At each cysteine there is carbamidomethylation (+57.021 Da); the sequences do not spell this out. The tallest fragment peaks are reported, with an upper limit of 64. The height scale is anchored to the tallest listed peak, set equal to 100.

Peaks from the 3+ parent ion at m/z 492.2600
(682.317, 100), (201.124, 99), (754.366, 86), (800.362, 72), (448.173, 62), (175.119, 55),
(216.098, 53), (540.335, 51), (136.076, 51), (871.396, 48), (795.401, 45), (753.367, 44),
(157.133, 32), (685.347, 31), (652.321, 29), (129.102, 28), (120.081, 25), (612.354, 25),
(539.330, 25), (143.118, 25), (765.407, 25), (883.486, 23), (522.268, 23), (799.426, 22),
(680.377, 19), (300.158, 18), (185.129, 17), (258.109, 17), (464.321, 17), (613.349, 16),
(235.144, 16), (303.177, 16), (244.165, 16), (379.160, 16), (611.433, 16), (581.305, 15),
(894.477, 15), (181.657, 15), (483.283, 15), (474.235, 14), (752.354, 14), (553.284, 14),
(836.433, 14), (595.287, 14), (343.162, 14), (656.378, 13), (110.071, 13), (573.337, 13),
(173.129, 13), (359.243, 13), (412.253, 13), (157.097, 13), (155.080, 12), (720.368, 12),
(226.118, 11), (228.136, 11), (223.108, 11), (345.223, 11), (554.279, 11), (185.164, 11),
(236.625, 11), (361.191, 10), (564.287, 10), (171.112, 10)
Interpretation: AVGPAGQVISYEQR [99%]
Mods: none
Calculated mass: 1473.7576 Da
Cleavages seen: 8 of 13
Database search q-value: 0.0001
Species: Mycobacterium tuberculosis
Order taken from the database: A1-V2, P4-Q7, Y11-E12
Marked peaks:
immonium Y 136.076
a2 143.118
b2 171.112
y1 175.119
int GPA 226.118
b3 228.136
y2 303.177
b7-NH3 564.287
b7 581.305
y4 595.287
b8 680.377
y5 682.317
y6 795.401
y7 894.477
Probable co-eluting peptide: LADYFAER, charge 2, m/z 492.74; its peaks: b2 185.129, b3 300.158, y4 522.268, y6 800.362, y7 871.396

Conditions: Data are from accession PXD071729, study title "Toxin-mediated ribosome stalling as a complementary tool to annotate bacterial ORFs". This sample is of Mycobacterium tuberculosis H37Rv origin. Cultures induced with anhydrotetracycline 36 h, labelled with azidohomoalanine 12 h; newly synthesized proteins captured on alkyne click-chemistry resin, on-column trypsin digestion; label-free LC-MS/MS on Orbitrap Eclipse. The proteins underwent trypsin digestion. Source instrument: Orbitrap Eclipse.